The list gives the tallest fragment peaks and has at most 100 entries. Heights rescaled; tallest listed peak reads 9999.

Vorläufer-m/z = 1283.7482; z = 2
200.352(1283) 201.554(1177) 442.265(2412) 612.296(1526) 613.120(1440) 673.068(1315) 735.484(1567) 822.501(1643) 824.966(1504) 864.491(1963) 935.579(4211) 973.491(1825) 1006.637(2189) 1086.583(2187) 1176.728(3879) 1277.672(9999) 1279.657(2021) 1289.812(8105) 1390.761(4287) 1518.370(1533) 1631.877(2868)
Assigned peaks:
b4: 442.265
int(PTTNPT): 612.296
b8: 822.501
y8: 864.491
b9: 935.579
b10: 1006.637
b12: 1176.728
y12: 1277.672
b13: 1289.812
y13: 1390.761
y16: 1631.877
Interpretation: KIAEPIGLIAAVIPTTNPTSTAIFK
ID confidence: high
Elemental formula: C119H200N28O34
Calculated monoisotopic mass: 2565.4782 Da
Error: +1.4 ppm
Observed mass: 2565.482 Da

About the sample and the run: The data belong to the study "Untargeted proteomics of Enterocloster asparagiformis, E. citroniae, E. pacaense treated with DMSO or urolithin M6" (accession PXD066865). Conditions of this sample: material: cell lysate; treatment: vehicle (DMSO); time: 4 h. The sample was digested using trypsin. Tandem mass spectra were obtained on Orbitrap Fusion.